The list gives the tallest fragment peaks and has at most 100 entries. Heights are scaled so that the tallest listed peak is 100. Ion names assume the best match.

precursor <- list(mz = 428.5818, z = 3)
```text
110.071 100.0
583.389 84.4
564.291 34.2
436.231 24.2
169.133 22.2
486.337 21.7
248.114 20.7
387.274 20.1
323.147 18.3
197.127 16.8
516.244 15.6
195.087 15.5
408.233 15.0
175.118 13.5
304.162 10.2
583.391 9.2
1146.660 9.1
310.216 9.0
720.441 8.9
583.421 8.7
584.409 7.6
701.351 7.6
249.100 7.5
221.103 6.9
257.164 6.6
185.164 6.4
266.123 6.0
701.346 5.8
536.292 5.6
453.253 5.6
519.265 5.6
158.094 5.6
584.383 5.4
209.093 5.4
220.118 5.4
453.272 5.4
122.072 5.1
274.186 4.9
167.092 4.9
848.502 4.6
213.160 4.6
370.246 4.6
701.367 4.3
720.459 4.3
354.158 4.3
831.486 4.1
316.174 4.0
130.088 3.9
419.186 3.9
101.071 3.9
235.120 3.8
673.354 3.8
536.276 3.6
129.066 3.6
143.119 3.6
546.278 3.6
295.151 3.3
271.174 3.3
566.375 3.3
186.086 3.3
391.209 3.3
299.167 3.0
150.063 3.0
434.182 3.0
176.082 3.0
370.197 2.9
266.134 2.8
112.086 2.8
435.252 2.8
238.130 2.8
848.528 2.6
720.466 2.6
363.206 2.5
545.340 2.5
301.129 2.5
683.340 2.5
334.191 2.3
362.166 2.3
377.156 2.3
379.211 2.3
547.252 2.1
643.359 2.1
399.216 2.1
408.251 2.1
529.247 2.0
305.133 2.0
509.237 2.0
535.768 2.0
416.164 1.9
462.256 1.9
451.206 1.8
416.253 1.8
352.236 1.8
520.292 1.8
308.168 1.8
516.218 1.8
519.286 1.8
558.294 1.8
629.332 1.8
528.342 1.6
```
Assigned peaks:
175.12 → y(1) +R
274.19 → y(2) +V
387.27 → y(3) +I
486.34 → y(4) +V
583.39 → y(5) +P
720.46 → y(6) +H
848.50 → y(7) +Q
545.34 → y(10)^2+ +AGI
1146.66 → y(11) +G
195.09 → b(2) +HG
266.12 → b(3) +A
323.15 → b(4) +G
436.23 → b(5) +I
564.29 → b(6) +Q
701.35 → b(7) +H
158.09 → y(1)-17
257.16 → y(2)-17
370.25 → y(3)-17
566.38 → y(5)-17
831.49 → y(7)-17
416.25 → y(7)-17^2+
248.11 → b(3)-18
305.13 → b(4)-18
546.28 → b(6)-18
547.25 → b(6)-17
683.34 → b(7)-18
167.09 → a(2)
238.13 → a(3)
295.15 → a(4)
408.23 → a(5)
536.29 → a(6)
673.35 → a(7)
129.07 → int. GA
169.13 → int. PV-28
185.16 → int. VI-28
186.09 → int. GAG
197.13 → int. PV
213.16 → int. VI
235.12 → int. HP
379.21 → int. IQH
101.07 → imm(Q)
110.07 → imm(H)
112.09 → imm(R-17)
Peptide call: HGAGIQHPVIVR (very high, 99%)
Modified residues: none | Calculated mass: 1282.7258 Da | Matched intensity: 60% | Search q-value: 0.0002 | Precursor neutral mass: 1282.724 Da

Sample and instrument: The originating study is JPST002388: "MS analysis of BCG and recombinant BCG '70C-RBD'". Sample conditions: organism: Mycobacterium bovis BCG; medium: Sauton medium; extract: SDS-PAGE gel band, in-gel trypsin digest. Digested with trypsin. Measured on TripleTOF 5600.